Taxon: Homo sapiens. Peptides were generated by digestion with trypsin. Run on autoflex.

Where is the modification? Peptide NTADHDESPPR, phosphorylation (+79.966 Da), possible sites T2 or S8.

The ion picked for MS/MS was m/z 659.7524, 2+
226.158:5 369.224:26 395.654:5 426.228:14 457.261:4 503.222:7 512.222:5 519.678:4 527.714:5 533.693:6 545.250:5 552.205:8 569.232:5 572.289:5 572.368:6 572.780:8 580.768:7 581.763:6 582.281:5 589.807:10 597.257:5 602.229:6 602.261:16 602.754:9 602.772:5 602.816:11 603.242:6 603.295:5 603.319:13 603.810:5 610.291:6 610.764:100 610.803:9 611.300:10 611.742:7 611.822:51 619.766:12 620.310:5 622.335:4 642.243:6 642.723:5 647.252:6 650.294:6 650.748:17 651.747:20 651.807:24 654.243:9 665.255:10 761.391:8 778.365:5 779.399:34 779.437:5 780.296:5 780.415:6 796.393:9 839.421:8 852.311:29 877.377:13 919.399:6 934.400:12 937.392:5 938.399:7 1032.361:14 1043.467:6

Position of the modification: S8. Written out: NTADHDES[Phospho]PPR. b6 at 654.243, y5 at 665.255 and y8 at 1032.361 will fit S8 but will not fit T2.

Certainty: 0.99
Annotated peaks: 369.224 [y3], 665.255 [y5], 780.296 [y6], 1032.361 [y8], 552.205 [y9^2], 654.243 [b6], 647.252 [y5-18], 934.400 [y8-98], 503.222 [y9-98^2], 852.311 [b8-98], 610.764 [precursor-98^2], 650.748 [precursor-18^2]